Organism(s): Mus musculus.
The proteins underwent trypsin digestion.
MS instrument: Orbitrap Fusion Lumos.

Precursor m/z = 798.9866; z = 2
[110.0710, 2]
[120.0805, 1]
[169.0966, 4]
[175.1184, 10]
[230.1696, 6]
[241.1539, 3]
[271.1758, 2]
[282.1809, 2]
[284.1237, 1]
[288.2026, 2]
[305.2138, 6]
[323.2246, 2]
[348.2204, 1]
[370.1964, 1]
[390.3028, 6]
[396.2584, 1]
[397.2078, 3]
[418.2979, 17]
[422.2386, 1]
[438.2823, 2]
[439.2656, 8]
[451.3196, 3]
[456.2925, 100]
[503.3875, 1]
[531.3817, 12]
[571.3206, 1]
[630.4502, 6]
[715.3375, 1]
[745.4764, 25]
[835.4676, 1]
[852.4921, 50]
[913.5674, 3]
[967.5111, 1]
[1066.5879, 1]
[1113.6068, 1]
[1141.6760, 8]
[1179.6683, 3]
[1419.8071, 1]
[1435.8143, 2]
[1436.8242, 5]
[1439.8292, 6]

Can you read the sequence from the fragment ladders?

Precursor m/z = 798.9866, charge = 2+, neutral mass = 1595.959 Da.

Series: y; read from: C-terminus; start: water plus a proton (19.018):
y1 175.1184: +156.1006 = R
y2 288.2026: +113.0842 = L/I
y4 456.2925: +168.0899 = a gap that may be A + P (this step gives no order)
y5 571.3206: +115.0281 = D
y? 852.4921: +281.1715 = a stretch of undetermined residues
y? 967.5111: +115.0190 = D
y? 1066.5879: +99.0768 = V
y? 1179.6683: +113.0804 = L/I
Going from the last y ion to the whole peptide (MH+): 417.30 = L/I with the terminal +304.21

b ladder as read from the N-terminus, with a proton (1.007) as the base:
b1 418.2979: +417.2906 = L/I with the terminal +304.21
b2 531.3817: +113.0838 = L/I
b3 630.4502: +99.0685 = V
b4 745.4764: +115.0262 = D
b6 913.5674: +168.0910 = a gap that may be A + P (this step gives no order)
b8 1141.6760: +228.1086 = a gap that may be D + L/I, or E + V, or M + P (this step gives no order)

Joining the ladders at b 913.5674 and y 571.3206: 113.09 = L/I

That gives (+304.21)-LLVD{168.0910}LD{168.0899}LR; these steps do not settle the rest. Each L may be isoleucine.

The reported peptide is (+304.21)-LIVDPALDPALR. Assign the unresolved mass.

168.0910 Da is PA, whose residues add up to 168.090.
168.0899 Da is PA, whose residues add up to 168.090.
Total: 1595.957 Da calculated, 1595.959 Da from the precursor.

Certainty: 99%
Assigned peaks: 175.12 -> y1; 288.20 -> y2; 456.29 -> y4; 571.32 -> y5; 852.49 -> y8; 967.51 -> y9; 1066.59 -> y10; 1179.67 -> y11; 418.30 -> b1; 531.38 -> b2; 630.45 -> b3; 745.48 -> b4; 913.57 -> b6; 1141.68 -> b8; 271.18 -> y2-NH3; 438.28 -> y4-H2O; 439.27 -> y4-NH3; 835.47 -> y8-NH3; 390.30 -> a1; 503.39 -> a2; 169.10 -> internal PA; 282.18 -> internal PAL; 284.12 -> internal DPA; 397.21 -> internal DPAL; 305.21 -> intact tag